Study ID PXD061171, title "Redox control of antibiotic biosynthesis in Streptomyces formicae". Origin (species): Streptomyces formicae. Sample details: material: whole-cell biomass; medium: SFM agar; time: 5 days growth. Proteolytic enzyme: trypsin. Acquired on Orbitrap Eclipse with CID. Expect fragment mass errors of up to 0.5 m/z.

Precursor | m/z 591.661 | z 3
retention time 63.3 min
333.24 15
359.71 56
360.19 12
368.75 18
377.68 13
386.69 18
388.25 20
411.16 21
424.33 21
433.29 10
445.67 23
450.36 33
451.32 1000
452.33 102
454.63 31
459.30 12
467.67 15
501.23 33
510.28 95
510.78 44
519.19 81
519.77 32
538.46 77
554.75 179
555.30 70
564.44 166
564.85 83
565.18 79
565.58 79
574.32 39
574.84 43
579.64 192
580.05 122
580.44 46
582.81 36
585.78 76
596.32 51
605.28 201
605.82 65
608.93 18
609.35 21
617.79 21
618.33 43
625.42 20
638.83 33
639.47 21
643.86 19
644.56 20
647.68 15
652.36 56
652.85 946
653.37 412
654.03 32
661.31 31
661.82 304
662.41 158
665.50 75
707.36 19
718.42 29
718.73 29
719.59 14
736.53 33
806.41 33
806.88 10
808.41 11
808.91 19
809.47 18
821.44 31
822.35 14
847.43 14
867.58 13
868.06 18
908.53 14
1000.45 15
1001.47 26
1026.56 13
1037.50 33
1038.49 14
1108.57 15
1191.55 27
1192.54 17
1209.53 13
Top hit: (tmtpro)-ESWNSEATIK(tmtpro)
Match confidence: almost certain
Elemental formula: C66[13C]14H127N15[15N]4O25 | Bond coverage: 5 of 9 | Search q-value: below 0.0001 | Species: Streptomyces formicae | Observed mass: 1771.961 Da
Peak annotations: 451.32 = y1; 452.33 = y1 13C; 510.28 = b6-H2O 2+; 519.19 = b6 2+; 554.75 = b7 2+; 564.44 = y2; 605.28 = b8 2+; 652.85 = b9-H2O 2+; 661.82 = b9 2+; 665.50 = y3; 718.42 = y4-H2O; 736.53 = y4; 821.44 = b4; 822.35 = b4 13C; 1037.50 = b6; 1038.49 = b6 13C; 1191.55 = b8-H2O; 1192.54 = b8-H2O 13C